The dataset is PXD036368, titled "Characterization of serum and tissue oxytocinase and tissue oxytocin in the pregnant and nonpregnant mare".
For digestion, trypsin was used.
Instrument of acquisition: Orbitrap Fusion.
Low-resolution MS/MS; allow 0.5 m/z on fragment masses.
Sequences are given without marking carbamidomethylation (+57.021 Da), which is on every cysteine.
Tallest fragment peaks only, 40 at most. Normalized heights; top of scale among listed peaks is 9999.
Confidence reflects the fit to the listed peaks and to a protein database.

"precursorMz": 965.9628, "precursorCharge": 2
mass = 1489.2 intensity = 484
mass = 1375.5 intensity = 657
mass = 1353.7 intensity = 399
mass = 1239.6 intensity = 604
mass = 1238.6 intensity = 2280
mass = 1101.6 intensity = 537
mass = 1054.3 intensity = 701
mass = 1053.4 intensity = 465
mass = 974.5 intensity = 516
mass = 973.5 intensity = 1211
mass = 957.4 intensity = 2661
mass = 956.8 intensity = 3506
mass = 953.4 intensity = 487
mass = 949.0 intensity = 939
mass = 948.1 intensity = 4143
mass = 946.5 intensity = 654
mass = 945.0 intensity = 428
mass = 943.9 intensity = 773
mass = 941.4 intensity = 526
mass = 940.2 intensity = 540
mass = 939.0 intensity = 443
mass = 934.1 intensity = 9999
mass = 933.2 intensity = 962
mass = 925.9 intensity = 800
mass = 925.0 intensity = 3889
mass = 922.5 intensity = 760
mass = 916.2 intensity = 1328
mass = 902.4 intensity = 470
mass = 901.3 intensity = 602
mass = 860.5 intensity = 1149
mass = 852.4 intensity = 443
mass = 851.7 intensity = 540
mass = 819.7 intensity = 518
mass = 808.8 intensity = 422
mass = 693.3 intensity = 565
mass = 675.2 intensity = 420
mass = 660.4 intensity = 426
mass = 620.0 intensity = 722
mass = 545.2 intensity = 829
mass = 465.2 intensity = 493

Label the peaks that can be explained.
545.2 is y4+, 660.4 is y5+, 860.5 is y7+, 973.5 is y8+, 1101.6 is y9+, 1238.6 is y10+, 620.0 is y10++, 1353.7 is y11+, 901.3 is y15++, 693.3 is b6+, 675.2 is b6-H2O+, 940.2 is b8-H2O+, 1053.4 is b9-H2O+, 956.8 is p-H2O++, 974.5 is y8+ isotope, 1239.6 is y10+ isotope

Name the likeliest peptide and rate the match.
EVSM(ox)DDHKLSLDELQR [99%]

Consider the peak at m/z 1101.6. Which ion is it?
The annotation at m/z 1101.6 is y9+, which stands for the last 9 residues (KLSLDELQR), charge 1+.